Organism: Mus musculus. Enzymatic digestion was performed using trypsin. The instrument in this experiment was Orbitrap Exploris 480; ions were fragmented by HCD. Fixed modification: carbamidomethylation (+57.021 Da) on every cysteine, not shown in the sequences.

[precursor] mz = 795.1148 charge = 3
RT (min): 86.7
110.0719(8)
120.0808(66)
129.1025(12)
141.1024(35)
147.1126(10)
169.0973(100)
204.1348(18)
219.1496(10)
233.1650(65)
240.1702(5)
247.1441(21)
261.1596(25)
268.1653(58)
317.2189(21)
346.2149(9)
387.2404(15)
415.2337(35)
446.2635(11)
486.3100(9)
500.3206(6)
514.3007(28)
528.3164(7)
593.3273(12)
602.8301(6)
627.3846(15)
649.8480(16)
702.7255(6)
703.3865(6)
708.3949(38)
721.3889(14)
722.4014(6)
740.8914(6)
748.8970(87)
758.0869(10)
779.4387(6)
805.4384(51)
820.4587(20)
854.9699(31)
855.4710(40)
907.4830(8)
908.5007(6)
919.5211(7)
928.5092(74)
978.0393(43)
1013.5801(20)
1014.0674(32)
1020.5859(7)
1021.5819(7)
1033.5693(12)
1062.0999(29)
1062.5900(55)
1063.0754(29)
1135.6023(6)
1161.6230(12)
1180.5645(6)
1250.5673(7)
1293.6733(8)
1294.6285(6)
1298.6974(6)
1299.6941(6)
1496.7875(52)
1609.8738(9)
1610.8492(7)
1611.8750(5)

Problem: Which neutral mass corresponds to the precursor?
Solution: Subtract 1.00728 from the m/z and multiply the result by 3: 2382.323 Da.

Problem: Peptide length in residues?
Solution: 21 residues in total.

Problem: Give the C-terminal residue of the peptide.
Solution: Lysine, written K.

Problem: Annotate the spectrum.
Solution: 147.11 = y(1)+; 204.13 = y(2)+; 317.22 = y(3)+; 446.26 = y(4)+; 593.33 = y(5)+; 721.39 = y(6)+; 820.46 = y(7)+; 919.52 = y(8)+; 1033.57 = y(9)+; 1161.62 = y(10)+; 1298.70 = y(11)+; 649.85 = y(11)++; 1496.79 = y(13)+; 748.90 = y(13)++; 1609.87 = y(14)+; 805.44 = y(14)++; 854.97 = y(15)++; 928.51 = y(16)++; 978.04 = y(17)++; 1062.10 = y(19)++; 708.39 = y(19)+++; 261.16 = b(2)+; 528.32 = b(5)+; 129.10 = y(1)-H2O+; 703.39 = y(6)-H2O+; 233.17 = a(2)+; 500.32 = a(5)+; 141.10 = int(PA-CO); 169.10 = int(PA); 219.15 = int(VF-CO); 247.14 = int(VF); 268.17 = int(PAV); 346.21 = int(VFV); 415.23 = int(FPAV); 514.30 = int(PAVFV); 627.38 = int(PAVFVL); 110.07 = H immonium; 120.08 = F immonium; 855.47 = y(15)++ 13C; 1299.69 = y(11)+ 13C

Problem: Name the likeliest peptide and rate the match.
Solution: LFPAVFVLPTHQNVVQFELGK
Confidence: 0.99